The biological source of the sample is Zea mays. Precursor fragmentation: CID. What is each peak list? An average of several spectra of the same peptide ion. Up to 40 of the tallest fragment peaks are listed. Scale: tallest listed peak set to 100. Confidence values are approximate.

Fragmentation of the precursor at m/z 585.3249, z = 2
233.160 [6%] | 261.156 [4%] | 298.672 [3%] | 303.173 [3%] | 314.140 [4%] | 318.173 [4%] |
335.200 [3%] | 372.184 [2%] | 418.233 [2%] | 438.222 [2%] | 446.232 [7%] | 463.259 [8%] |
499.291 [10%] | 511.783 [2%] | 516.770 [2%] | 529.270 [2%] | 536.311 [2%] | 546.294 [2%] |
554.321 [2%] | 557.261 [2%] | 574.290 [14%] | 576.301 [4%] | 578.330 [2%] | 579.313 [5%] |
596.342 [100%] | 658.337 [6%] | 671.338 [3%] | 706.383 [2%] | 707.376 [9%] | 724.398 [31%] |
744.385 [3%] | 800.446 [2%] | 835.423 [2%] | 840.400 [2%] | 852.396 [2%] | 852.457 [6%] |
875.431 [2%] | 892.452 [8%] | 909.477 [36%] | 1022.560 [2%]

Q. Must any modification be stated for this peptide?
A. No modification to report.

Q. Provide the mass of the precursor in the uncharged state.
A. That works out to 1168.635 Da: (m/z − 1.00728) × 2.

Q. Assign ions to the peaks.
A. 233.160 a2 | 261.156 b2 | 298.672 y6^2+ | 303.173 y3 | 314.140 internal GQQ | 318.173 b3 | 418.233 a4 | 446.232 b4 | 499.291 y5 | 511.783 y10^2+ | 546.294 a5 | 557.261 b5-NH3 | 574.290 b5 | 579.313 y6-NH3 | 596.342 y6 | 671.338 b6 | 707.376 y7-NH3 | 724.398 y7 | 835.423 y8-NH3 | 852.457 y8 | 892.452 y9-NH3 | 909.477 y9 | 1022.560 y10

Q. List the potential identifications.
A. FLGQQPPVAGR
Confidence: 99%
Alternative assignments: none

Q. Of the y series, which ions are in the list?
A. y3, y5, y6, y7, y8, y9 and y10.

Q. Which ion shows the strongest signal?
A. For m/z 596.342, the assignment is y6: the last 6 residues (PPVAGR), charge 1+.

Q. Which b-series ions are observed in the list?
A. b2, b3, b4, b5 and b6.